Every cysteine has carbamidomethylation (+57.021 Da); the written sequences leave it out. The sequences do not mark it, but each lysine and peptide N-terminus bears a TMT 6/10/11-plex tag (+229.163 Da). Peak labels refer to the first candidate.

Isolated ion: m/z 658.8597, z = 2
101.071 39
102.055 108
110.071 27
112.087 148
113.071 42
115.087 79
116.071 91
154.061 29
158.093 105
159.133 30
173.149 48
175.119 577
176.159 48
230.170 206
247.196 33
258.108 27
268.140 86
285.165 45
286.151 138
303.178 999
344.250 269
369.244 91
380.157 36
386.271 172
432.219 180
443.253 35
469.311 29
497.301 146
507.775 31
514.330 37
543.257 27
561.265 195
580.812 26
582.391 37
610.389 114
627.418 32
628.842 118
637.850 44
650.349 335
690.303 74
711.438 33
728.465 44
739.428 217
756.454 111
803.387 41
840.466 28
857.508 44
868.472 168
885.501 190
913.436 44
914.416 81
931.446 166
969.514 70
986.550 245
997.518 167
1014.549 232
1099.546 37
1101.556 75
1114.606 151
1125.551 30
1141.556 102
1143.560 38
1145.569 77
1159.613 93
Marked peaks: 101.071 [immonium Q] | 102.055 [immonium E] | 112.087 [immonium R-NH3] | 158.093 [y1-NH3] | 175.119 [y1] | 230.170 [intact tag] | 258.108 [internal-EQ] | 285.165 [y2-H2O] | 286.151 [y2-NH3] | 303.178 [y2] | 386.271 [b1] | 432.219 [y3] | 443.253 [b5^2] | 497.301 [b2-NH3] | 507.775 [b6^2] | 514.330 [b2] | 543.257 [y4-H2O] | 561.265 [y4] | 610.389 [b3-NH3] | 627.418 [b3] | 650.349 [p-NH3^2] | 690.303 [y5] | 728.465 [a4] | 739.428 [b4-NH3] | 756.454 [b4] | 803.387 [y6] | 857.508 [a5] | 868.472 [b5-NH3] | 885.501 [b5] | 913.436 [y7-H2O] | 914.416 [y7-NH3] | 931.446 [y7] | 986.550 [a6] | 997.518 [b6-NH3] | 1014.549 [b6]
Peptide: RQLEEEQR
Conf.: confident
Formula: C51[13C]4H94N17[15N]O19 | Monoisotopic mass: 1315.7047 Da | Matched intensity: 74% | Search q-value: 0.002 | Residues the ladder does not order: none

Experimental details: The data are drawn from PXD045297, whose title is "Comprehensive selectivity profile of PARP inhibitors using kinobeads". Species of origin: Homo sapiens. The digesting enzyme was trypsin.